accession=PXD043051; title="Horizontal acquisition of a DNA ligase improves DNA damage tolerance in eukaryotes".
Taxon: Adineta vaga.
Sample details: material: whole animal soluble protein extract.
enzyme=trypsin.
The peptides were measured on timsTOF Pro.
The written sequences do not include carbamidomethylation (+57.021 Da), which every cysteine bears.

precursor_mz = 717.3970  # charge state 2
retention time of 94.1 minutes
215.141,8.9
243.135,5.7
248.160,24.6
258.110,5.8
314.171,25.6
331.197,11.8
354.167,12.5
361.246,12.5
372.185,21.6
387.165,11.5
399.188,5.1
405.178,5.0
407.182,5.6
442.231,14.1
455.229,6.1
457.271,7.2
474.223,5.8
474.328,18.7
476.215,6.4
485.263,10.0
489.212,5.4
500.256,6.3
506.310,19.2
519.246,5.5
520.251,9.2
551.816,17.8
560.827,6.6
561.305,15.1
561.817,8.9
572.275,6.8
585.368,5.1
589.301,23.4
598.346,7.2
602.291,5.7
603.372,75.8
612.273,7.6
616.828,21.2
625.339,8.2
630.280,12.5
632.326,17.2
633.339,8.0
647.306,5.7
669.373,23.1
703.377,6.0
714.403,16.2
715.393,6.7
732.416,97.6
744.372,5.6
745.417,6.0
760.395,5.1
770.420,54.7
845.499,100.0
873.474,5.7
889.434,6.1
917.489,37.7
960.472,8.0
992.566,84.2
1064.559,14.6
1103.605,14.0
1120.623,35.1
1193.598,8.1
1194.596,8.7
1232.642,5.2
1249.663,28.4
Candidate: ALEQFLEELITK (firm, 99%)
Formula: C66H108N14O21
Calculated mass: 1432.7813 Da
Intensity explained: 66%
Backbone bonds with an ion: 9 of 11
Observed mass: 1432.779 Da
Fragment matches: 215.141 is internal IT, 243.135 is internal LE, 248.160 is y2, 258.110 is internal EQ, 314.171 is b3, 361.246 is y3, 387.165 is internal EQF-18, 405.178 is internal EQF, 442.231 is b4, 474.328 is y4, 485.263 is internal LEEL, 519.246 is internal FLEE, 551.816 is y9-18^2+, 560.827 is y9^2+, 561.305 is a5, 572.275 is b5-17, 585.368 is y5-18, 589.301 is b5, 603.372 is y5, 616.828 is y10-17^2+, 625.339 is y10^2+, 714.403 is y6-18, 715.393 is y6-17, 732.416 is y6, 845.499 is y7, 960.472 is b8, 992.566 is y8, 1103.605 is y9-17, 1120.623 is y9, 1232.642 is y10-17, 1249.663 is y10